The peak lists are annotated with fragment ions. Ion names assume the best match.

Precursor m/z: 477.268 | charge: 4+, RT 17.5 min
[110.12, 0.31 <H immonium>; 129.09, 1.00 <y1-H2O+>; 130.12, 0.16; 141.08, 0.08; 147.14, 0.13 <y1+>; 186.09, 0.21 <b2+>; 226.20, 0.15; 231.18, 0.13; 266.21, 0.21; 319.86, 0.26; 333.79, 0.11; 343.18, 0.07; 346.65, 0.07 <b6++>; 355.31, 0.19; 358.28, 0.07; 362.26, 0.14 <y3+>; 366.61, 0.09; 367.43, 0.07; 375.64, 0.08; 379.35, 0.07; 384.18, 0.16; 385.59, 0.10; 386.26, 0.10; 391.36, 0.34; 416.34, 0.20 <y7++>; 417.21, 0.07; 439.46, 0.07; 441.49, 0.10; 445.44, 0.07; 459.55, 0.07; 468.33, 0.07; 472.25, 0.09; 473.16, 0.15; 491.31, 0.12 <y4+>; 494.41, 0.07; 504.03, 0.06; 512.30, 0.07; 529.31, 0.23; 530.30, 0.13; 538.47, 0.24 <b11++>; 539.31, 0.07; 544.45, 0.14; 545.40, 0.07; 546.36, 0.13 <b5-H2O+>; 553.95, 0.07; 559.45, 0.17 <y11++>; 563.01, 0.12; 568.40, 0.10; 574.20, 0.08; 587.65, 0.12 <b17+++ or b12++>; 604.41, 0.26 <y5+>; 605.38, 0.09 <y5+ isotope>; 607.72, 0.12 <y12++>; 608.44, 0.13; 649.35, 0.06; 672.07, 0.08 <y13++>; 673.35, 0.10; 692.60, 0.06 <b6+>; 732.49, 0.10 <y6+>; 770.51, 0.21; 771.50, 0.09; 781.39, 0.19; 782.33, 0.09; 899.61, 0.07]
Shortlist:
  ANIKHKPGGGDVKIESQK | 99%
Formula: C82H140N26O26
Calculated mass: 1905.0432 Da
Matched intensity: 40%
Protein: Microtubule-associated protein 4 (Map4, P27546)
Protein positions: 1016-1033
Organism: Mus musculus
Neutral mass: 1905.043 Da
Order taken from the database: A1-N2, I3-H5, G8-D11, S16-Q17

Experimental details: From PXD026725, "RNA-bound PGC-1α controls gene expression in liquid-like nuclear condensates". The sample derives from Mus musculus. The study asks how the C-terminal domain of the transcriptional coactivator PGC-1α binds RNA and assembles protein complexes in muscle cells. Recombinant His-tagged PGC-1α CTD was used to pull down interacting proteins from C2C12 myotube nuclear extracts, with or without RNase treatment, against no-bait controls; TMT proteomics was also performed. Protease for the digest: trypsin. MS2 resolution: low (0.5 m/z tolerance).